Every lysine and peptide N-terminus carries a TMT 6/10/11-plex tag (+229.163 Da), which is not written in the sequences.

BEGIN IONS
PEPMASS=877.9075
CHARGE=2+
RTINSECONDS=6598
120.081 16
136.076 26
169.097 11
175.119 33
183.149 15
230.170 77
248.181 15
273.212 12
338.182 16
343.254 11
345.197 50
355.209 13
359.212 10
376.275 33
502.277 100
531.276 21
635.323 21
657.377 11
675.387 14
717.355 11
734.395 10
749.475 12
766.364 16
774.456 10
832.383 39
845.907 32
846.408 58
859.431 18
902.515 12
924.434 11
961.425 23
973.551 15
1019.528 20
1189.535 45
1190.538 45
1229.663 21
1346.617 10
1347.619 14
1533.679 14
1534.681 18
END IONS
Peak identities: 120.081 = immonium F, 175.119 = y1, 230.170 = intact tag, 345.197 = b1, 355.209 = y3-CH4SO, 502.277 = y4-CH4SO, 531.276 = b2, 717.355 = b3, 832.383 = b4, 845.907 = p-CH4SO^2, 846.408 = p-CH4SO^2+i, 859.431 = y7-CH4SO, 961.425 = b5, 1189.535 = b7, 1190.538 = b7+i, 1346.617 = y10-CH4SO, 1347.619 = y10-CH4SO+i
Ranked matches:
#1 DWWDELDFPM[Oxidation]R (almost certain)
Mods: oxidation on M10; Formula: C78[13C]4H112N17[15N]O23S; Precursor mass error: +1.8 ppm; Share of listed intensity explained: 63%; Bond coverage: 7 of 10; Residues whose order the peaks leave open: L6-D7, F8-M10

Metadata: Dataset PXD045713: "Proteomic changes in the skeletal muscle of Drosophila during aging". The analysed material came from Drosophila melanogaster. Digest: trypsin. Instrument = Orbitrap Fusion; fragmentation = HCD.